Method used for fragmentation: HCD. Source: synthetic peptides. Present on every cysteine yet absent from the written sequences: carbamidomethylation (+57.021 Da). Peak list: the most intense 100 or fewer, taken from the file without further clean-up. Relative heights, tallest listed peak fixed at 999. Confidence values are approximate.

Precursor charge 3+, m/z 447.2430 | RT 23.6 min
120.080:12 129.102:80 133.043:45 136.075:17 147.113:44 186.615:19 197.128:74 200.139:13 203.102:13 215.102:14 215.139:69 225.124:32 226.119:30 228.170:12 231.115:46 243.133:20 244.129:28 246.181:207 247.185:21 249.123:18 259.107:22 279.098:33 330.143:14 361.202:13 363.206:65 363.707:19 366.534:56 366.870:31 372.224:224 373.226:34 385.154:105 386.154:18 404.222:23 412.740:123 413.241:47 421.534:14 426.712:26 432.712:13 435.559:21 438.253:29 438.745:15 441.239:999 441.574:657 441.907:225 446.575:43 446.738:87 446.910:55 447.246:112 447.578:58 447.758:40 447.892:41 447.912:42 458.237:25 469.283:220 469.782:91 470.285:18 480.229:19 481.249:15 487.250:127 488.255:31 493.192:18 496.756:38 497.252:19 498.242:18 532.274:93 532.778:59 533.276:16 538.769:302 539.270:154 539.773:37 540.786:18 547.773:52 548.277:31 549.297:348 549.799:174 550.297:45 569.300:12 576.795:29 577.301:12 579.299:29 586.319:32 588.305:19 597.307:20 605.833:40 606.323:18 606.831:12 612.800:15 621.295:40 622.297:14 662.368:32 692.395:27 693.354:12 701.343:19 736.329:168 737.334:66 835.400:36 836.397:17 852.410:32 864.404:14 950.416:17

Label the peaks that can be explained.
y1-H2O+ = 129.102, immonium C(cam) = 133.043, y1+ = 147.113, int(DV) = 215.102, a2+ = 215.139, b2-H2O+ = 225.124, y2-H2O+ = 228.170, b2+ = 243.133, y2+ = 246.181, y2+ isotope = 247.185, y6++ = 363.206, y6++ isotope = 363.707, y9+++ = 366.534, y9+++ isotope = 366.870, b3-H2O+ = 385.154, b3-H2O+ isotope = 386.154, y7-NH3++ = 404.222, y7++ = 412.740, y7++ isotope = 413.241, prec-H2O+++ = 441.239, prec-H2O+++ isotope = 441.574, prec-H2O+++ 2nd isotope = 441.907, y8++ = 469.283, y8++ isotope = 469.782, y8++ 2nd isotope = 470.285, int(RAHD) = 480.229, b8-H2O++ = 481.249, b4-H2O+ = 498.242, b9-H2O++ = 538.769, b9-H2O++ isotope = 539.270, b9-H2O++ 2nd isotope = 539.773, y9-NH3++ = 540.786, b9++ = 547.773, b9++ isotope = 548.277, y9++ = 549.297, y9++ isotope = 549.799, y9++ 2nd isotope = 550.297, y5+ = 569.300, b10-H2O++ = 588.305, b10++ = 597.307, y10++ = 605.833

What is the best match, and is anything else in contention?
{"ELCLVRAHDVK": 0.99}